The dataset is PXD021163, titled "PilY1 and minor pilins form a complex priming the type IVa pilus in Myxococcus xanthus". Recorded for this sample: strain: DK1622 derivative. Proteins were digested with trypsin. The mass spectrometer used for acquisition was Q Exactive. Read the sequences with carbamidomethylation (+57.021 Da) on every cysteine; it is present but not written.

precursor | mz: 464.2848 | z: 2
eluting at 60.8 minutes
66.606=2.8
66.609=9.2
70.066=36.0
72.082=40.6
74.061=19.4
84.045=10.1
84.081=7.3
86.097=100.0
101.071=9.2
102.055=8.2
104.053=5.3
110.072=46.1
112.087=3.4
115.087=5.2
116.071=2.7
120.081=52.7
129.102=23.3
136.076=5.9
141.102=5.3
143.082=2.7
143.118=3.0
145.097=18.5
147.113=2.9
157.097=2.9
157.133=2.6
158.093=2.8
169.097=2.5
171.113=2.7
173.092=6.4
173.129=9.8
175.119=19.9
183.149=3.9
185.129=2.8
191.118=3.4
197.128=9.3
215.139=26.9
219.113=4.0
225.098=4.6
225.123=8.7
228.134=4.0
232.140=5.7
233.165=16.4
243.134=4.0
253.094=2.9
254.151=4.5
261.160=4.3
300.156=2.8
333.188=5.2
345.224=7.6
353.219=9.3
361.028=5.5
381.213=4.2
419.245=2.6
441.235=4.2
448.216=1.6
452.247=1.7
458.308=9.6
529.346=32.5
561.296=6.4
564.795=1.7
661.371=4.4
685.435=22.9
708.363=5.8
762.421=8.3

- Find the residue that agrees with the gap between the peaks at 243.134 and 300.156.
  Spacing 57.022 -> glycine (G), residue mass 57.021.

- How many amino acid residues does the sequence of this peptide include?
  9 residues long.

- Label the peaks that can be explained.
  m/z 72.082: immonium V
m/z 84.045: immonium E-18
m/z 86.097: immonium L/I
m/z 102.055: a1
m/z 112.087: immonium R-17
m/z 129.102: internal-GV-28
m/z 143.118: internal-LG-28
m/z 157.097: internal-GV
m/z 157.133: internal-AL-28
m/z 158.093: y1-17
m/z 171.113: internal-LG
m/z 175.119: y1
m/z 185.129: internal-AL
m/z 215.139: a2
m/z 225.123: b2-18
m/z 228.134: internal-GVA
m/z 232.140: y2
m/z 243.134: b2
m/z 300.156: b3
m/z 345.224: y3
m/z 381.213: b4-18
m/z 452.247: b5-18
m/z 458.308: y4
m/z 529.346: y5
m/z 685.435: y7

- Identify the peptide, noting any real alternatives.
  ELGVALLGR - 99%

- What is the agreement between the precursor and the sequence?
  The calculated m/z comes out at 464.2847, for an error of +0.1 ppm.

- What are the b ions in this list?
  b2 and b3.

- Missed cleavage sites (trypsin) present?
  No, none.